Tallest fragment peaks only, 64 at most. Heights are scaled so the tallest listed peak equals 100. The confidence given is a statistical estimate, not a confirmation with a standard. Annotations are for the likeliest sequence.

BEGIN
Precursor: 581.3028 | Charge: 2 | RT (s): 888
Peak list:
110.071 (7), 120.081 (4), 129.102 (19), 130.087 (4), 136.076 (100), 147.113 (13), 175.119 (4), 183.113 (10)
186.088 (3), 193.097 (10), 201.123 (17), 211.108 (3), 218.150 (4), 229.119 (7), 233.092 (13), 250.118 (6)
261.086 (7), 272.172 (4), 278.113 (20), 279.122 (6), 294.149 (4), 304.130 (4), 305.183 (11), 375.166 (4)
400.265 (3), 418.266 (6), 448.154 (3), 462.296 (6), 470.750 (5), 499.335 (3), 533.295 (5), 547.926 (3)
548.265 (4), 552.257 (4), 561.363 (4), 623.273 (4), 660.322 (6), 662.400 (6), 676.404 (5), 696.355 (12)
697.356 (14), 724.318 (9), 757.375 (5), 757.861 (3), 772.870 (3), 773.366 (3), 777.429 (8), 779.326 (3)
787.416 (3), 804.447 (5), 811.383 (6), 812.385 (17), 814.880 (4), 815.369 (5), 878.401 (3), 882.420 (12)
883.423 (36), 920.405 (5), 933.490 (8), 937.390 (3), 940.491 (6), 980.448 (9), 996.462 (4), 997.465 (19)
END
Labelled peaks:
* 147.113 = y1
* 462.296 = y4
* 561.363 = y5
* 804.447 = y7
* 933.490 = y8
* 229.119 = b2
* 129.102 = y1-H2O
* 130.087 = y1-NH3
* 787.416 = y7-NH3
* 211.108 = b2-H2O
* 201.123 = a2
Ranked matches:
#1 EVEQDVTTLK (99%)
Modifications: none
Error: -1.2 ppm
Share of listed intensity explained: 16%
Cleavages seen: 5 of 9
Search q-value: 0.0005

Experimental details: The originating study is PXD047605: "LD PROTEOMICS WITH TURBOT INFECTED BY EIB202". Sample from Scophthalmus maximus. The sample: material: liver lipid droplets; time: 48 hours post-injection; treatment: PBS injection (control). Digestion enzyme: trypsin. Spectra were recorded on Q Exactive HF using HCD fragmentation.